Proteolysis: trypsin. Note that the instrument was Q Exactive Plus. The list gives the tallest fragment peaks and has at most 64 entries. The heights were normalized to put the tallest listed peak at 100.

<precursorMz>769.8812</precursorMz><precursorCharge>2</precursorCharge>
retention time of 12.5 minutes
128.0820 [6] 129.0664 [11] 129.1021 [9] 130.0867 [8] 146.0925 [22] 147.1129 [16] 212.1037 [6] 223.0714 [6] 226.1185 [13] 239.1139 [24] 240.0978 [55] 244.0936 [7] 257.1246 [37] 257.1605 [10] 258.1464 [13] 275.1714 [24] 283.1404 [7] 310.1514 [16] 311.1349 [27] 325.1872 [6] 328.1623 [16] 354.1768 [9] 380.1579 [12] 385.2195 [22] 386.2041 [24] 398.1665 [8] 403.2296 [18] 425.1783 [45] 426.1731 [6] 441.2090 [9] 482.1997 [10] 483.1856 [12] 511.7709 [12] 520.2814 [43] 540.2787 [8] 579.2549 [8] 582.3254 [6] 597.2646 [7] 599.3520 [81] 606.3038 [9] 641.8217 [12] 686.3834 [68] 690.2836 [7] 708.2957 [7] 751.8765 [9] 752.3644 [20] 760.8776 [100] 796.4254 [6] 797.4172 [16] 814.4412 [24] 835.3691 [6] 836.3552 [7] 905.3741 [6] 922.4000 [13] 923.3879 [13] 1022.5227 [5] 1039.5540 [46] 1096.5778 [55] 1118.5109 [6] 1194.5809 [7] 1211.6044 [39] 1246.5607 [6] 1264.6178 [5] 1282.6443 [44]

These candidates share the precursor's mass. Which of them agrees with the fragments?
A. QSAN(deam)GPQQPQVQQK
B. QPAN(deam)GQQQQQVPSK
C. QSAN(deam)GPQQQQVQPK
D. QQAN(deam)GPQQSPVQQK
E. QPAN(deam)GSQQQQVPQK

Option D, QQAN(deam)GPQQSPVQQK. In terms of matched b and y ions, the counts are 3 for A, 5 for B, 2 for C, 16 for D and 4 for E.

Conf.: 99%
Ion assignments:
* 147.1129 = y(1) +K
* 275.1714 = y(2) +Q
* 403.2296 = y(3) +Q
* 599.3520 = y(5) +PV
* 686.3834 = y(6) +S
* 814.4412 = y(7) +Q
* 1039.5540 = y(9) +PQ
* 520.2814 = y(9)(2+)
* 1096.5778 = y(10) +G
* 1211.6044 = y(11) +N(deam)
* 606.3038 = y(11)(2+)
* 1282.6443 = y(12) +A
* 641.8217 = y(12)(2+)
* 257.1246 = b(2) +QQ
* 328.1623 = b(3) +A
* 597.2646 = b(6) +N(deam)GP
* 129.1021 = y(1)-H2O
* 130.0867 = y(1)-NH3
* 257.1605 = y(2)-H2O
* 258.1464 = y(2)-NH3
* 385.2195 = y(3)-H2O
* 386.2041 = y(3)-NH3
* 582.3254 = y(5)-NH3
* 796.4254 = y(7)-H2O
* 797.4172 = y(7)-NH3
* 1022.5227 = y(9)-NH3
* 511.7709 = y(9)-NH3(2+)
* 540.2787 = y(10)-NH3(2+)
* 1194.5809 = y(11)-NH3
* 1264.6178 = y(12)-H2O
* 239.1139 = b(2)-H2O
* 240.0978 = b(2)-NH3
* 310.1514 = b(3)-H2O
* 311.1349 = b(3)-NH3
* 425.1783 = b(4)-H2O
* 482.1997 = b(5)-H2O
* 483.1856 = b(5)-NH3
* 579.2549 = b(6)-H2O
* 708.2957 = b(7)-NH3
* 835.3691 = b(8)-H2O
* 836.3552 = b(8)-NH3
* 922.4000 = b(9)-H2O
* 923.3879 = b(9)-NH3
* 760.8776 = precursor-H2O(2+)
* 226.1185 = int(PQ)
* 244.0936 = int(AN(deam)G)
* 283.1404 = int(GPQ)
* 325.1872 = int(PVQ)
* 354.1768 = int(PQQ)
* 398.1665 = int(N(deam)GPQ)
* 441.2090 = int(PQQS)